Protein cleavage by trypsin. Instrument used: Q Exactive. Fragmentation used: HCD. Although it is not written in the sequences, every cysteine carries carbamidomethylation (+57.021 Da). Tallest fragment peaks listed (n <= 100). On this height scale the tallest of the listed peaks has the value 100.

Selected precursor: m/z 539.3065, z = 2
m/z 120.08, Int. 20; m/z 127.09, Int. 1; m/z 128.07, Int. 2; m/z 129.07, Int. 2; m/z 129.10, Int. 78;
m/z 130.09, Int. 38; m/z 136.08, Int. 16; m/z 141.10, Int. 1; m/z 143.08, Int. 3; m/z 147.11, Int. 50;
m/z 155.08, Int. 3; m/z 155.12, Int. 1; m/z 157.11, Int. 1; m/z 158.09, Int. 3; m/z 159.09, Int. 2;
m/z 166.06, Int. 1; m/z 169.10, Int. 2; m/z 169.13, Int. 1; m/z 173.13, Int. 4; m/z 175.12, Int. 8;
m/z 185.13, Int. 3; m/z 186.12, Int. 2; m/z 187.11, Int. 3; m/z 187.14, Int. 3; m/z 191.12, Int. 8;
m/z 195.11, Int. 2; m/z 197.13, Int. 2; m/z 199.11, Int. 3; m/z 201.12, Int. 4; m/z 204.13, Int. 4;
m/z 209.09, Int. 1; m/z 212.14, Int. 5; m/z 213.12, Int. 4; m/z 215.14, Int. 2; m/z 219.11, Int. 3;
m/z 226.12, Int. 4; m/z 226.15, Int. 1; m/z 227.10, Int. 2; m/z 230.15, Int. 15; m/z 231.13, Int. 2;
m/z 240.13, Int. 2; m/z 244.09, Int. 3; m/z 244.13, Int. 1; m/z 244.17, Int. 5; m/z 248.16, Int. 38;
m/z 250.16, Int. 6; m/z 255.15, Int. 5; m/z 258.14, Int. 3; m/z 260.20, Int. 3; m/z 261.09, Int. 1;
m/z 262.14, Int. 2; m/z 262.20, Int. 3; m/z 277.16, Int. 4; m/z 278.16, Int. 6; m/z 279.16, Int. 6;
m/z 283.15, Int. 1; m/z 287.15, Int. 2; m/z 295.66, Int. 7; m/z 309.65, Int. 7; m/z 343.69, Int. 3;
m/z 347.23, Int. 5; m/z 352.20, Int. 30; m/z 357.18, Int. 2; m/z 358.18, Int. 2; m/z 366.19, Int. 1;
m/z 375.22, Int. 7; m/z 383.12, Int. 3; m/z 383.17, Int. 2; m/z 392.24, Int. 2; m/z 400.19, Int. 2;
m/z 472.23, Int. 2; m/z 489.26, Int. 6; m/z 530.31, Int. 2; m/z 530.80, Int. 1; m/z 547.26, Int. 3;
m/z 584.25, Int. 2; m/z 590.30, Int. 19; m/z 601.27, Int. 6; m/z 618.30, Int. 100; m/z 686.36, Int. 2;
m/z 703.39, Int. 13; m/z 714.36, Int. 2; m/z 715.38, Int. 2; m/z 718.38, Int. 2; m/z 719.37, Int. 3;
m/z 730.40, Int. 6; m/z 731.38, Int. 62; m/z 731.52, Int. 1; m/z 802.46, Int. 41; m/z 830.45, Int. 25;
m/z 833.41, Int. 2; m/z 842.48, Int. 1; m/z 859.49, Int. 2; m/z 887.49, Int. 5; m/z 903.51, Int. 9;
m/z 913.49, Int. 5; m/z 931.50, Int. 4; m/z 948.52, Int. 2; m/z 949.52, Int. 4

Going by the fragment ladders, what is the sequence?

Precursor m/z 539.3065 at 2+ works out to 1076.598 Da neutral mass.

y ladder, read from the C-terminal end, beginning with water plus a proton (19.018):
y1 147.11: +128.09 = K
y2 248.16: +101.05 = T
y3 347.23: +99.07 = V
MH+ minus the last y ion: 730.38 = an unresolved gap

b ladder (N-terminus first), start = proton (1.007):
b2 219.11: +218.10 = a gap, perhaps A + F
b3 375.22: +156.11 = R
b4 489.26: +114.04 = N
b5 618.30: +129.04 = E
b6 731.38: +113.08 = L/I
b7 830.45: +99.07 = V
b8 931.50: +101.05 = T
From the final b ion to the whole peptide (MH+ minus water): 128.10 = K

That gives [218.10 Da]RNELVTK; these steps do not settle the rest. Each L may be isoleucine.

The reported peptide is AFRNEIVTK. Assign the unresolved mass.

AF weighs 218.106, for the gap of 218.10.
Calculated mass 1076.598 Da; observed 1076.598 Da.

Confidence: 99%
What each peak is: y1 at 147.11; y2 at 248.16; y3 at 347.23; b2 at 219.11; b3 at 375.22; b4 at 489.26; b5 at 618.30; b5^2+ at 309.65; b6 at 731.38; b6^2+ at 366.19; b7 at 830.45; b8 at 931.50; y1-18 at 129.10; y1-17 at 130.09; y2-18 at 230.15; y2-17 at 231.13; y6-17^2+ at 343.69; y7-17 at 842.48; b3-17 at 358.18; b4-17 at 472.23; b5-17 at 601.27; b6-17 at 714.36; b8-18 at 913.49; a2 at 191.12; a5 at 590.30; a6 at 703.39; a7 at 802.46; a8 at 903.51; precursor-17^2+ at 530.80; int. VT-28 at 173.13; int. VT at 201.12; int. NE at 244.09; int. NEI at 357.18; int. RNE at 400.19; int. FRNE at 547.26; immonium F at 120.08